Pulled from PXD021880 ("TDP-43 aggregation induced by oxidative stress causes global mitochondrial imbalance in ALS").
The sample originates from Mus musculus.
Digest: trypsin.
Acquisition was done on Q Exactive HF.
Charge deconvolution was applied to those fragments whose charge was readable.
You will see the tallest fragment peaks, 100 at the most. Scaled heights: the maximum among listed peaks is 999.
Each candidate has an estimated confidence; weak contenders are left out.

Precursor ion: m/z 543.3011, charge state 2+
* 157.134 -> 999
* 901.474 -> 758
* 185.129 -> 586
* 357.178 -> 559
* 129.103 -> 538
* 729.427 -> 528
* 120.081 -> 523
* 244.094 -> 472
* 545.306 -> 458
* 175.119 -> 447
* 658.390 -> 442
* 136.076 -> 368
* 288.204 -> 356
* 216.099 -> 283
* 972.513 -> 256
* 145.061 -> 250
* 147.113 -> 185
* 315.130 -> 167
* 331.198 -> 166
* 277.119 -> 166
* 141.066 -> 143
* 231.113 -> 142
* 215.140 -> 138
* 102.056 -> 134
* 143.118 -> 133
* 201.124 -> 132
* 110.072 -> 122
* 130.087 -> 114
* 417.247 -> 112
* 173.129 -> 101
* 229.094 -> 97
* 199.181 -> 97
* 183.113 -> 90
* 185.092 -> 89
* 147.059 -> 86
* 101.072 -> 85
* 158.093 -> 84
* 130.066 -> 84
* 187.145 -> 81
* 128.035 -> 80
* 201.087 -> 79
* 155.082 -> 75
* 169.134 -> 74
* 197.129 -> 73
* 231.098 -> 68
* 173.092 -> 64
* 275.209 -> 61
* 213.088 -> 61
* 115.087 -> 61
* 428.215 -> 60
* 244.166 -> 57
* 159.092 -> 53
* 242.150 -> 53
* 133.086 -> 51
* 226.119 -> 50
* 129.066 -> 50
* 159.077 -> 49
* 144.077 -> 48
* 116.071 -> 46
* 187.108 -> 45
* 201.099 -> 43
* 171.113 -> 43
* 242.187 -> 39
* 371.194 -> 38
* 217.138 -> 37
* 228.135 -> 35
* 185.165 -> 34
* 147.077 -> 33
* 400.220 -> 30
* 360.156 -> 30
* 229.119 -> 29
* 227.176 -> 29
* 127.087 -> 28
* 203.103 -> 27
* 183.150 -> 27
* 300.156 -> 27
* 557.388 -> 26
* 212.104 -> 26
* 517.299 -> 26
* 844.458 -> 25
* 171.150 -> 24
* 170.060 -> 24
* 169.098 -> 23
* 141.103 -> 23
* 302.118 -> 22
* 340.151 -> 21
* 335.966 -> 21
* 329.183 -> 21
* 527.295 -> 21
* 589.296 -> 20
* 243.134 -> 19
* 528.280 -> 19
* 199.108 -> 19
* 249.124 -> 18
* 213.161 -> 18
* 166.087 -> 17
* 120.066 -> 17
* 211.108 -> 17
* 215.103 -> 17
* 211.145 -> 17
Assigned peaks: 101.072 (imm Q), 102.056 (imm E), 157.134 (a2), 158.093 (y1-NH3), 175.119 (y1), 185.129 (b2), 215.140 (internal-EL-CO), 216.099 (internal-AD(cam)-CO), 242.150 (internal-LQ), 243.134 (internal-EL), 244.094 (internal-AD(cam)), 288.204 (y2), 315.130 (internal-AD(cam)A), 329.183 (a3), 357.178 (b3), 371.194 (internal-LQE), 400.220 (y3-NH3), 417.247 (y3), 428.215 (b4), 527.295 (y4-H2O), 528.280 (y4-NH3), 545.306 (y4), 658.390 (y5), 729.427 (y6), 901.474 (y7), 972.513 (y8)
Sequences that fit:
1) LAD(cam)ALQELR (prob. 0.75)
2) anything else (prob. 0.25)